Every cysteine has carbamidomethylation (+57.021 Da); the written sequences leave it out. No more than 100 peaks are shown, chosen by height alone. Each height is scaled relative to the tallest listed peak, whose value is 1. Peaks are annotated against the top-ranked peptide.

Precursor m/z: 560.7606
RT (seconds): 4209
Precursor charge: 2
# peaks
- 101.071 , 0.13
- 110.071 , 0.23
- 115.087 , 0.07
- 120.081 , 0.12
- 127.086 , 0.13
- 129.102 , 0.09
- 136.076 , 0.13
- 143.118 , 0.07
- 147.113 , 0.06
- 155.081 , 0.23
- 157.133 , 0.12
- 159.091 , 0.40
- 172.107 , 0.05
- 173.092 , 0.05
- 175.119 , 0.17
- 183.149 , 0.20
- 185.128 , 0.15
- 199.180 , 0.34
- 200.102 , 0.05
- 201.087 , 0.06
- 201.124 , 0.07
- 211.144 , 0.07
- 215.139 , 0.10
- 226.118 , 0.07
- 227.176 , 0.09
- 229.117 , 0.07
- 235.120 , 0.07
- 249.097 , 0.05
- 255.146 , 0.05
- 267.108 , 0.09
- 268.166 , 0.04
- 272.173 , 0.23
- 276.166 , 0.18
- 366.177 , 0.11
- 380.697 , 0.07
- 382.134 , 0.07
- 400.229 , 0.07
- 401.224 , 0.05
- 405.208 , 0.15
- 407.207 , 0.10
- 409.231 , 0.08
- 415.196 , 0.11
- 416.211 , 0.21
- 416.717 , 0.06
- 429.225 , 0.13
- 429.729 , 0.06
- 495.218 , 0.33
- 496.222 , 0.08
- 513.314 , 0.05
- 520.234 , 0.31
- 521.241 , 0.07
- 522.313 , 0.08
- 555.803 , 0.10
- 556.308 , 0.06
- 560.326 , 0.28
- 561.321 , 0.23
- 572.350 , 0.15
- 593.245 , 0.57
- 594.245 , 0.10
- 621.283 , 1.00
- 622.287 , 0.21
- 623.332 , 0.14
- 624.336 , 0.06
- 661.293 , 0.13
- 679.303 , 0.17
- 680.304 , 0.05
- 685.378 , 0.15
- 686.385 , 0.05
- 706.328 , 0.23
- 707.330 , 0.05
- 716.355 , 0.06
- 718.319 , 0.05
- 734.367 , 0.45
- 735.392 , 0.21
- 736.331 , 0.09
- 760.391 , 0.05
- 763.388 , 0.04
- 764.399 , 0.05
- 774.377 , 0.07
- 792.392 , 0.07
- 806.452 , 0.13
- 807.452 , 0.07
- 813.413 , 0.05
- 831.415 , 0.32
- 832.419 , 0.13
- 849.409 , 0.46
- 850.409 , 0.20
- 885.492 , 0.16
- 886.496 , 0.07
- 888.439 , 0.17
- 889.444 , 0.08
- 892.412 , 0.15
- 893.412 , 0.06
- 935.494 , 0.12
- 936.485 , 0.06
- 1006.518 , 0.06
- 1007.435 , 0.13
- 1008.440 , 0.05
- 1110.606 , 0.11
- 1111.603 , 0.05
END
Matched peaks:
175.119 y1+ +R
593.245 y5+
706.328 y6+ +I
892.412 y7+ +W
1007.435 y8+ +D
229.117 b2+ +ID
415.196 b3+ +W
495.218 y8-H2O++
201.124 a2+
159.091 immonium W
594.245 y5+ M+1
707.330 y6+ M+1
893.412 y7+ M+1
1008.440 y8+ M+1
Top candidate: IDWIGNSCR
Match probability: 99%
Theoretical neutral mass: 1119.5131 Da
Precursor error: -5.8 ppm
Bond coverage: 5 of 8
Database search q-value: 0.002
Precursor neutral mass: 1119.507 Da
Order taken from the database: G5-C8
Another precursor seems to contribute: IDHEPSLGPLTDETR, charge 3, m/z 560.61; its peaks: y2+ 276.166, b3+ 366.177, y3+ 405.208, y4+ 520.234, y5+ 621.283, b6+ 679.303, y6+ 734.367, b7+ 792.392, y7+ 831.415, b8+ 849.409, y8+ 888.439

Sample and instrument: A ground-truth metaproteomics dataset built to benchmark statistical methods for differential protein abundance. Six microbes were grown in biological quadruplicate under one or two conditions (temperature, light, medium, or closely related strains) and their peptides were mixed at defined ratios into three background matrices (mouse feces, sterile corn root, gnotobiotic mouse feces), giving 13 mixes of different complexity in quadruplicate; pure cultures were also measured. For digestion, trypsin was used. Note that the data were acquired on Orbitrap Exploris 480 with HCD fragmentation.